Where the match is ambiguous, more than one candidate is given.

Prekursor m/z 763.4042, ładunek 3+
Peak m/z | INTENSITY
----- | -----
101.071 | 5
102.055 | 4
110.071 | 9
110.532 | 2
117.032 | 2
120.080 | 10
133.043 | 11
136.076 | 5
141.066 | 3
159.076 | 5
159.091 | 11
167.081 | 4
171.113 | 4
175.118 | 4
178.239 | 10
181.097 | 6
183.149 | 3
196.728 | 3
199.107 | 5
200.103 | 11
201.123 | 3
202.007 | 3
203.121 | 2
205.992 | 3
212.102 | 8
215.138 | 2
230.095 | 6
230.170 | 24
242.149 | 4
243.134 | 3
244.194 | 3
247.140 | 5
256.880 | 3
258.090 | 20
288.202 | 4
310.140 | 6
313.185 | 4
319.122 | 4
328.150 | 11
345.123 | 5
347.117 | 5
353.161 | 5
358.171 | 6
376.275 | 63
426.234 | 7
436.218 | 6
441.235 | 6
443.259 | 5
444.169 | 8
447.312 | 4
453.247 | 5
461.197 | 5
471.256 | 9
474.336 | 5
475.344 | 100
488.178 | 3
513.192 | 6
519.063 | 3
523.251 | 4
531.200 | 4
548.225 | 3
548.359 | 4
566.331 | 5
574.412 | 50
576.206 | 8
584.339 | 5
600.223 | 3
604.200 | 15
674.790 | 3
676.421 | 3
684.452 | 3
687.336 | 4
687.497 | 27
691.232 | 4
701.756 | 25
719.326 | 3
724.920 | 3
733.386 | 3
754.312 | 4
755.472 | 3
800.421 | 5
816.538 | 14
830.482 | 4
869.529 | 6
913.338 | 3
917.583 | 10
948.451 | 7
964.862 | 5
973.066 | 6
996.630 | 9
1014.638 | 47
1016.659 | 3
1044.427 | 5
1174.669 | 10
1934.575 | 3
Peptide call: GTAQILSPC(cam)WC(cam)PTELVVK(tmt) (confidence 99%)
Formula: C99[13C]4H167N24[15N]O29S2
Mass error: +0.0 ppm
Explained intensity: 71%
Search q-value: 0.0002
Protein's organism: Felis catus
Precursor neutral mass: 2287.191 Da
Stretches of unproven order: G1-T2, A3-Q4, S7-W10
Fragment assignments: 376.275: y1 | 475.344: y2 | 574.412: y3 | 687.497: y4 | 816.538: y5 | 917.583: y6 | 1014.638: y7 | 1174.669: y8 | 159.076: b2 | 358.171: b4 | 471.256: b5 | 584.339: b6 | 996.630: y7-H2O | 800.421: y11-H2O²⁺ | 141.066: b2-H2O | 212.102: b3-H2O | 453.247: b5-H2O | 566.331: b6-H2O | 443.259: a5 | 171.113: internal-PT-CO | 181.097: internal-PT-H2O | 199.107: internal-PT | 200.103: internal-AQ | 201.123: internal-LS | 215.138: internal-EL-CO | 230.095: internal-PC(cam)-CO | 242.149: internal-QI | 243.134: internal-EL | 258.090: internal-PC(cam) | 310.140: internal-PTE-H2O | 313.185: internal-AQI | 319.122: internal-C(cam)W-CO | 328.150: internal-PTE | 345.123: internal-SPC(cam) | 347.117: internal-C(cam)W | 441.235: internal-PTEL | 444.169: internal-PC(cam)W | 488.178: internal-C(cam)PTE | 531.200: internal-SPC(cam)W | 604.200: internal-PC(cam)WC(cam) | 101.071: imm Q | 102.055: imm E | 133.043: imm C(cam) | 159.091: imm W | 230.170: intact tag

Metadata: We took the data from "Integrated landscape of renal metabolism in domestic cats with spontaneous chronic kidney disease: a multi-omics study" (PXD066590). The sample analysed here came from Felis catus. Experimental condition: material: kidney medulla. Peptides were produced with trypsin as the protease. The experiment used Orbitrap Fusion Lumos as its mass spectrometer.